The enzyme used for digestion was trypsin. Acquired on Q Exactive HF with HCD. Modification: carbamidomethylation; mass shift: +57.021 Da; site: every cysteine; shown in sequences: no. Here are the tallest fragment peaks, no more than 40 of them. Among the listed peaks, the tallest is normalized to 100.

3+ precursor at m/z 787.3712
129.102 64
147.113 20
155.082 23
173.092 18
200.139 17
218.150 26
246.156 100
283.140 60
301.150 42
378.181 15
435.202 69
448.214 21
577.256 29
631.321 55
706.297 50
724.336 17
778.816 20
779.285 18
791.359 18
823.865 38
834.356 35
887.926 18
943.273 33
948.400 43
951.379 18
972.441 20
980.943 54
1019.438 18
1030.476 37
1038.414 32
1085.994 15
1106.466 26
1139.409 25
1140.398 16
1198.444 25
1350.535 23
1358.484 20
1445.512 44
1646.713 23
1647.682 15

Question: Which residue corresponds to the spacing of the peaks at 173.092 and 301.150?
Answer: For a gap of 128.058, the match is glutamine (Q), with residue mass 128.059.

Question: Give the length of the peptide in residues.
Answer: The peptide is 22 residues long.

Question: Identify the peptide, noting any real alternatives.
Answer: ATQVGEKPAKDESANQEESDAR (secure)

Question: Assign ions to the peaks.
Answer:
ion	m/z
y2	246.156
y4	448.214
y5	577.256
y6	706.297
y7	834.356
y8	948.400
y9	1019.438
y10	1106.466
y12	1350.535
y15	1646.713
y15^2+	823.865
y18^2+	980.943
y19^2+	1030.476
b2	173.092
b3	301.150
y20-NH3^2+	1085.994
b2-H2O	155.082
b3-H2O	283.140
internal AK	200.139

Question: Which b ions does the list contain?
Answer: b2 and b3.

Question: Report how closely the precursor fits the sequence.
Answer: Taking 787.3702 as the calculated m/z, the error equals +1.3 ppm.

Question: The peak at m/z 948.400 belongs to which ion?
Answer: m/z 948.400 is y8: the last 8 residues (NQEESDAR), charge 1+.